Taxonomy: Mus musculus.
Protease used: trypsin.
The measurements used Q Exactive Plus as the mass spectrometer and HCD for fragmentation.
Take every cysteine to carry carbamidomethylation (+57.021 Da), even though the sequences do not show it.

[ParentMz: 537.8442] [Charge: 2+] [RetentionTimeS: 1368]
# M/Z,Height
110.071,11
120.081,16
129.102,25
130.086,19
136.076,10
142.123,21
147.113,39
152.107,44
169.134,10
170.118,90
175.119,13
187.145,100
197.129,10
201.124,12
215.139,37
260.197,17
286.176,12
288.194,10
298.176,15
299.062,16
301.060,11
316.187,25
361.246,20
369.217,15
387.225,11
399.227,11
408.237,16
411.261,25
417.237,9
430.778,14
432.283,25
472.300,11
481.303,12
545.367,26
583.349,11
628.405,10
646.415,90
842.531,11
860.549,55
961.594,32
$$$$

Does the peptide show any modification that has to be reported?
Yes, the peptide has hydroxyisobutyrylation on K3.

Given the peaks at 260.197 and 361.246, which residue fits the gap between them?
gap=101.049; residue=threonine (T); residue mass=101.048

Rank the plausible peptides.
LTK[hydroxyisobutyryl]TLATIK (90%)

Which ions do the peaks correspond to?
ion	m/z
a2	187.15
y6	646.42
y7	860.55
y1	147.11
b2	215.14
y8	961.59
y5	545.37
internal TK[hydroxyisobutyryl]	316.19
y4	432.28
y1-H2O	129.10
b3-H2O	411.26
y3	361.25
y1-NH3	130.09
y2	260.20
internal TK[hydroxyisobutyryl]-H2O	298.18
y7++	430.78
internal TLA	286.18
y8++	481.30
y8-H2O++	472.30
y7-H2O	842.53
internal TLAT	387.23
internal TK[hydroxyisobutyryl]T-H2O	399.23
internal TK[hydroxyisobutyryl]-CO	288.19
y6-H2O	628.41
b2-H2O	197.13
internal TK[hydroxyisobutyryl]T	417.24